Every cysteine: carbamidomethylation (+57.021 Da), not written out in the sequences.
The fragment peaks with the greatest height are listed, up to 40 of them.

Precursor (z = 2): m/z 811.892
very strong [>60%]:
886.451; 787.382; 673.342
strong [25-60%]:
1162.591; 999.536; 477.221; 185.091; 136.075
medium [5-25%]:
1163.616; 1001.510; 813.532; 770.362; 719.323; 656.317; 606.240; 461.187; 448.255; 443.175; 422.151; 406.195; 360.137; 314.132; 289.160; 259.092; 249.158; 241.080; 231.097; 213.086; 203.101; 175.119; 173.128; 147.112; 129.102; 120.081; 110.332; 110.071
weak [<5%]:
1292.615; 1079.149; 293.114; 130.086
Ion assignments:
ion	m/z
y1	175.12
y2	289.16
y4	477.22
y6	673.34
y7	787.38
y8	886.45
y9	999.54
y10	1162.59
b2	203.10
b4	461.19
y6-NH3	656.32
y7-NH3	770.36
b2-H2O	185.09
b3-H2O	314.13
b4-H2O	443.18
b5-H2O	606.24
b6-H2O	719.32
internal TE-H2O	213.09
internal TE	231.10
internal EE-H2O	241.08
internal EE	259.09
internal EY	293.11
internal TEE	360.14
internal EYL	406.20
internal EEY	422.15
Y immonium	136.08
Call: TTEEYLVNPVGMNR (0.99)
Mods: none | Explained intensity: 81% | Backbone bonds with an ion: 9 of 13 | Organism: Homo sapiens | Precursor neutral mass: 1621.769 Da

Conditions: This sample is of Homo sapiens origin. Fragmentation technique: HCD.